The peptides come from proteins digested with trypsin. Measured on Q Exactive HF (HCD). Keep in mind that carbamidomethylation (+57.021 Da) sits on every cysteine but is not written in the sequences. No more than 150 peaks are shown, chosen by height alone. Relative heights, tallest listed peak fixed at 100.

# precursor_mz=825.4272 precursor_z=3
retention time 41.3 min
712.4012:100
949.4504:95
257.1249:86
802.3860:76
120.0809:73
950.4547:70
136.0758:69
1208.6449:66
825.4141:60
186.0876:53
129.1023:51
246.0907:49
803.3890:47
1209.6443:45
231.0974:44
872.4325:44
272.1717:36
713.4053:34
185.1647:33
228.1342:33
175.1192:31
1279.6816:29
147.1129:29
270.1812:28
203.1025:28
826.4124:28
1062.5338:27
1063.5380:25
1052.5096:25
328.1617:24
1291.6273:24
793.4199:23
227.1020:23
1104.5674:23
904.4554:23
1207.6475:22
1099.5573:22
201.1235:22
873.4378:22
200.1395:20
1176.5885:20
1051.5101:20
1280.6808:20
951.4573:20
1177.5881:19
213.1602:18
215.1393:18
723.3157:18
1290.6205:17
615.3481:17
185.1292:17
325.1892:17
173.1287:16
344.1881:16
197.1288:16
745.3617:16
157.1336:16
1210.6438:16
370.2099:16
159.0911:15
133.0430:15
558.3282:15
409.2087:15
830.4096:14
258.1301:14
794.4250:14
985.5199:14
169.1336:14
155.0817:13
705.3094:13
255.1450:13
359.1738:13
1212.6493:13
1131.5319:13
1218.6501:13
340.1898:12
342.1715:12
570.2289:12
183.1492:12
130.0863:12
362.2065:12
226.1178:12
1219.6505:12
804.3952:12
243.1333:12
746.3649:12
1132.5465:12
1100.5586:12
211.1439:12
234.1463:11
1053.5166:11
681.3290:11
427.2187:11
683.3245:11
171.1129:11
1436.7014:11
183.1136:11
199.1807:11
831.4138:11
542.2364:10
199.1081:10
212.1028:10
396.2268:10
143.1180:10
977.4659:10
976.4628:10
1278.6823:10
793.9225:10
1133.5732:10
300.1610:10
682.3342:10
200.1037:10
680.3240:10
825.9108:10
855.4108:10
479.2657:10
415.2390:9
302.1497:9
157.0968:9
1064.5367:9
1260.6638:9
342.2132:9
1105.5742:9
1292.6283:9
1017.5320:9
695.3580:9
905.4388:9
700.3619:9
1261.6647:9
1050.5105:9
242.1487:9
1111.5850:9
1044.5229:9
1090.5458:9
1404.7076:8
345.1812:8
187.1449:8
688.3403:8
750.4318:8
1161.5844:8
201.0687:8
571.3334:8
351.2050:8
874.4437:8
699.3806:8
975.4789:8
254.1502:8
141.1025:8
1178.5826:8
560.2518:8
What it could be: {"TELTDYPEISIINICPGPVQSK": 0.90}
Molecular formula: C109H176N26O37S | Source protein: Dehydrogenase/reductase 7 (DHRS7, A0A8V0Z0D4) | Protein positions: 220-241 | Observed mass: 2473.260 Da
Ions assigned:
712.4012 → y7
136.0758 → immonium Y
129.1023 → y1-H2O
231.0974 → b2
872.4325 → y8
713.4053 → y7 isotope
147.1129 → y1
203.1025 → a2
1099.5573 → y10
873.4378 → y8 isotope
723.3157 → b6
615.3481 → y6
325.1892 → internal PVQ
344.1881 → b3
133.0430 → immonium C(cam)
558.3282 → y5
985.5199 → y9
705.3094 → b6-H2O
1212.6493 → y11
1131.5319 → b10-H2O
340.1898 → internal PEI
130.0863 → y1-NH3
362.2065 → y3
1100.5586 → y10 isotope
234.1463 → y2
427.2187 → b4-H2O
542.2364 → b5-H2O
855.4108 → y8-NH3
479.2657 → internal PGPVQ
345.1812 → y3-NH3
351.2050 → internal PGPV
874.4437 → y8 2nd isotope
254.1502 → internal GPV
560.2518 → b5